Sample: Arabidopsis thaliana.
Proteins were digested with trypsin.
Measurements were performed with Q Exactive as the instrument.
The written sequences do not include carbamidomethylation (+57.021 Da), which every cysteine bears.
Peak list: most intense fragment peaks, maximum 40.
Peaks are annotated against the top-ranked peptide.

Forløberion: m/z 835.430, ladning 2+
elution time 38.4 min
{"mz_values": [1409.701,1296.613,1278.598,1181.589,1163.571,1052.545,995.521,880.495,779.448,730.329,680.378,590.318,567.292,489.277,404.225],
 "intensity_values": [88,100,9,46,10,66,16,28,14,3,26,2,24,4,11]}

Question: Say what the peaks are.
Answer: 404.225 -> y_4 | 489.277 -> b_4 | 567.292 -> y_5 | 680.378 -> y_6 | 779.448 -> y_7 | 880.495 -> y_8 | 995.521 -> y_9 | 1052.545 -> y_10 | 1163.571 -> y_11-H2O | 1181.589 -> y_11 | 1278.598 -> y_12-H2O | 1296.613 -> y_12 | 1409.701 -> y_13

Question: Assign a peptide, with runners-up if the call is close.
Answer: LFLDEGDTVIYTAGR (confidence 0.99)

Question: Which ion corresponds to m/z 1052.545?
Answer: That's y_10 at m/z 1052.545, in other words the last 10 residues (GDTVIYTAGR), charge 1+.

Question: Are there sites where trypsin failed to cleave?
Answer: No site was missed.

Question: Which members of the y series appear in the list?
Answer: y4, y5, y6, y7, y8, y9, y10, y11, y12 and y13.

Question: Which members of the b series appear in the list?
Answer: b4.